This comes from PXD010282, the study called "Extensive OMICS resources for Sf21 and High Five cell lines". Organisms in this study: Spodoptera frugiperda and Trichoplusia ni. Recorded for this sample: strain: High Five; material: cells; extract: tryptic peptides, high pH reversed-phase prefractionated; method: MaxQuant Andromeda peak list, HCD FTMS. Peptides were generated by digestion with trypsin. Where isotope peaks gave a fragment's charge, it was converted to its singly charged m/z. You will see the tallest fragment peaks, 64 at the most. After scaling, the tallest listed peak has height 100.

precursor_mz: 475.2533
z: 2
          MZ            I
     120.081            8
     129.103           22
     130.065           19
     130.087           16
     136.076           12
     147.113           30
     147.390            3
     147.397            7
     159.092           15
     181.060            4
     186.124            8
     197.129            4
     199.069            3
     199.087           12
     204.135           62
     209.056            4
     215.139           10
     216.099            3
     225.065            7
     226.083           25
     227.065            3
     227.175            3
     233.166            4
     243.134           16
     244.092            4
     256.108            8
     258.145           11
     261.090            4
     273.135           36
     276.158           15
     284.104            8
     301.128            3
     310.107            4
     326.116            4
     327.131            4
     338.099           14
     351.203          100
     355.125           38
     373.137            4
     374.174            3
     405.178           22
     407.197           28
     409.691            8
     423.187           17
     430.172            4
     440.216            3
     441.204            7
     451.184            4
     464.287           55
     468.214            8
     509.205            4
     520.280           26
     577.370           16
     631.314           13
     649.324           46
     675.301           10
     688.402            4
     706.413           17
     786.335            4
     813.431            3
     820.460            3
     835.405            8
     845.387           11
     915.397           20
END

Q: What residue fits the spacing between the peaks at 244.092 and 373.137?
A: Here the gap is 129.045, a match for glutamate (E) with its residue mass of 129.043.

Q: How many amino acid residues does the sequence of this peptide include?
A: Residue count: 8.

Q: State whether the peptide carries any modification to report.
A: No modifications to list.

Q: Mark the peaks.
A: y1 (147.113); y2 (204.135); y3 (351.203); y4 (464.287); y5 (577.370); y6 (706.413); y7 (820.460); b2 (244.092); b3 (373.137); y1-H2O (129.103); y1-NH3 (130.087); y2-H2O (186.124); y6-H2O (688.402); b2-H2O (226.083); b2-NH3 (227.065); b3-H2O (355.125); b4-H2O (468.214); a2 (216.099); int EL-CO (215.139); int LI (227.175); int EL (243.134); imm(F) (120.081)

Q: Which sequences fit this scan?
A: ENELIFGK
ID confidence: 99%

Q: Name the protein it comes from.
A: BUD13 homolog (SFRICE_006001, A0A2H1W283, Spodoptera frugiperda), residues 118 to 125; it is shared, with other genes numbering 2.